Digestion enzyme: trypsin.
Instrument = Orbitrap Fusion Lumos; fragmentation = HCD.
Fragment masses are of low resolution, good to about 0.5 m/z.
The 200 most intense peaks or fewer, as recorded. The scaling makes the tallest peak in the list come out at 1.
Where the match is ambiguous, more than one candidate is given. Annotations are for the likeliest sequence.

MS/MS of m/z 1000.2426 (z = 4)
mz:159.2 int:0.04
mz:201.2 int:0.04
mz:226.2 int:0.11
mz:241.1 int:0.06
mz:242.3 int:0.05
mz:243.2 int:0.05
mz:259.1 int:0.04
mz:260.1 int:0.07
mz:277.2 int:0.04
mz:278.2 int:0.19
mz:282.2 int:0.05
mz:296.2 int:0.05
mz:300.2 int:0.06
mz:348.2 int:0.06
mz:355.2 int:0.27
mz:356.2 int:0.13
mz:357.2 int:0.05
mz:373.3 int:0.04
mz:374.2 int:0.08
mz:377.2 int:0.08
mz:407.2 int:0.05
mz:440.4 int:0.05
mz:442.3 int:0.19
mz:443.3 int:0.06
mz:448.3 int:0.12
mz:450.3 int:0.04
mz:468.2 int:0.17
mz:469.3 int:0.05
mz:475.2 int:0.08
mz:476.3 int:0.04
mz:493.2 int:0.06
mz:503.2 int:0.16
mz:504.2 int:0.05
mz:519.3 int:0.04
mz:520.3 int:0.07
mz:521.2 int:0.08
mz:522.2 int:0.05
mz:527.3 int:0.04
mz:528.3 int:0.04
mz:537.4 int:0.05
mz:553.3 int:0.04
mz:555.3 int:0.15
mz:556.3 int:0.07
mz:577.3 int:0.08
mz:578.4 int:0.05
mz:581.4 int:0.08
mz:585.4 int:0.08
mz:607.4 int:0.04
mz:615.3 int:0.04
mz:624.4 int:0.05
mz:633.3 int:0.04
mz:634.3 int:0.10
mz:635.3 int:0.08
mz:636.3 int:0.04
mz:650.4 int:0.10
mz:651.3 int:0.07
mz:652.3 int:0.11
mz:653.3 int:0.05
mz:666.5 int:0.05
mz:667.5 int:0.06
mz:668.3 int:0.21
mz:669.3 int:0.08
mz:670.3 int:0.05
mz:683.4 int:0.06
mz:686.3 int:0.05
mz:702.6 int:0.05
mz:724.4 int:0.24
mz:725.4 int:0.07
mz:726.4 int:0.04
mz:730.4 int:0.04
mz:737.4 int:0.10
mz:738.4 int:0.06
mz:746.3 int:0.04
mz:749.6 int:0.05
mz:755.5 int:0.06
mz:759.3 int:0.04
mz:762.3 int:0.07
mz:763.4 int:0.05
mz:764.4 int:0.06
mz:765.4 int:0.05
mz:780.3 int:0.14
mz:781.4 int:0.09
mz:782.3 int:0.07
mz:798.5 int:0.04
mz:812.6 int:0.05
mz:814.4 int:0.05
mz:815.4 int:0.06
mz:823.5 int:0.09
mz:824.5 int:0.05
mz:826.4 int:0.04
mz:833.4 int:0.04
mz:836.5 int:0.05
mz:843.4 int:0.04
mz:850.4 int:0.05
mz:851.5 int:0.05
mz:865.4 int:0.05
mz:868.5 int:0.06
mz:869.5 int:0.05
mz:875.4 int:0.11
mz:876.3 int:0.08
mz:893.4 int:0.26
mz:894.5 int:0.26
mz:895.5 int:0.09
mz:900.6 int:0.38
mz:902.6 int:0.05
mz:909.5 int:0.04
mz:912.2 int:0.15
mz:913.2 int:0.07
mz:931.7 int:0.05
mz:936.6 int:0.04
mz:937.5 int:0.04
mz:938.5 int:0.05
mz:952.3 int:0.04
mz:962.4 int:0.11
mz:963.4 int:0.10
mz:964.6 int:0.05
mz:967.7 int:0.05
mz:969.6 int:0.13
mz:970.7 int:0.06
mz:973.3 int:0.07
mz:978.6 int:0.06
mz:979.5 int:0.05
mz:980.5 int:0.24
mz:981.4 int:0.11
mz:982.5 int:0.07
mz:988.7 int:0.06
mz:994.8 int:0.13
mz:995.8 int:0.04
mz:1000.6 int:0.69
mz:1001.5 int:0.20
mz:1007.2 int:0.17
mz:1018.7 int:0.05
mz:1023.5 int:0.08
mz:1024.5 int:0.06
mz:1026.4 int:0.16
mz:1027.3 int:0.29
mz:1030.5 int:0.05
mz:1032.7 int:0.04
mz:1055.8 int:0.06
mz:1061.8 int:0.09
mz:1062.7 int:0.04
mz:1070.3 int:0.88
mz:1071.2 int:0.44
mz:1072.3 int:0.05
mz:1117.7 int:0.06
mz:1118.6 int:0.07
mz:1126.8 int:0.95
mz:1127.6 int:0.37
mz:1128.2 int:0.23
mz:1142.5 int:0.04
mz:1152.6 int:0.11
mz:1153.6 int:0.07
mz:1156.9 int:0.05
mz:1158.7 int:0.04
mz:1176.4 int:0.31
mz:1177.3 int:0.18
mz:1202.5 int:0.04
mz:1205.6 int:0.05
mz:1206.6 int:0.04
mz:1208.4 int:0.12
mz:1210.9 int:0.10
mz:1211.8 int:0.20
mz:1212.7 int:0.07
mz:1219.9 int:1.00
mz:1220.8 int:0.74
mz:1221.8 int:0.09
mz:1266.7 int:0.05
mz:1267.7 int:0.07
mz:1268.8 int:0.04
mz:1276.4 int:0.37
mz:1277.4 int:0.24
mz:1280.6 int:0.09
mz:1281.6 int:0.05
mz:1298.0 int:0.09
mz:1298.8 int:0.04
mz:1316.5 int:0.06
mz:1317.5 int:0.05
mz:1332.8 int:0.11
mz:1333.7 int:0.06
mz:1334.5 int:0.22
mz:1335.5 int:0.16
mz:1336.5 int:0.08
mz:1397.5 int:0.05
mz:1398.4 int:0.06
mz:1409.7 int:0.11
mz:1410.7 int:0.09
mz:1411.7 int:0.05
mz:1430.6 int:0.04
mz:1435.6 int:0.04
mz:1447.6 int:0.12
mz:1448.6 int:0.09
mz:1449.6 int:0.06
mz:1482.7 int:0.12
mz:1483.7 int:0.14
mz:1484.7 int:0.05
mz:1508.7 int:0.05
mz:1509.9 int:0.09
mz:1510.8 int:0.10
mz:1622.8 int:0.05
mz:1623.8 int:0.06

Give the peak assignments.
278.2 = y2, 377.2 = y3, 448.3 = y4, 577.3 = y5, 724.4 = y6, 823.5 = y7, 894.5 = y8, 1023.5 = y9, 1152.6 = y10, 1280.6 = y11, 1409.7 = y12, 1508.7 = y13, 1622.8 = y14, 912.2 = y16 2+, 969.6 = y17 2+, 1026.4 = y18 2+, 1070.3 = y19 2+, 1126.8 = y20 2+, 1176.4 = y21 2+, 1219.9 = y22 2+, 1276.4 = y23 2+, 1332.8 = y24 2+, 1509.9 = y27 2+, 1007.2 = y27 3+, 259.1 = b2, 374.2 = b3, 521.2 = b4, 652.3 = b5, 780.3 = b6, 893.4 = b7, 980.5 = b8, 1205.6 = b10, 1334.5 = b11, 1447.6 = b12, 241.1 = b2-H2O, 503.2 = b4-H2O, 634.3 = b5-H2O, 762.3 = b6-H2O, 875.4 = b7-H2O, 962.4 = b8-H2O, 1316.5 = b11-H2O, 1430.6 = b12-NH3, 504.2 = b4-H2O M+1, 653.3 = b5 M+1, 725.4 = y6 M+1, 781.4 = b6 M+1, 824.5 = y7 M+1, 876.3 = b7-H2O M+1, 895.5 = y8 M+1, 981.4 = b8 M+1, 1024.5 = y9 M+1, 1153.6 = y10 M+1, 1206.6 = b10 M+1, 1281.6 = y11 M+1, 1335.5 = b11 M+1, 1410.7 = y12 M+1, 1448.6 = b12 M+1

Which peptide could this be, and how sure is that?
EEDFMQLSPQELISVISNDSLNVEKEEAVFEAVMK
Assignment confidence: 99%

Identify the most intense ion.
The peak at m/z 1219.9 belongs to y22 2+, i.e. the last 22 residues (SVISNDSLNVEKEEAVFEAVMK), charge 2+.

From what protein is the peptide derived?
Kelch-like protein 41 (KLHL41, O60662), residues 168 to 202.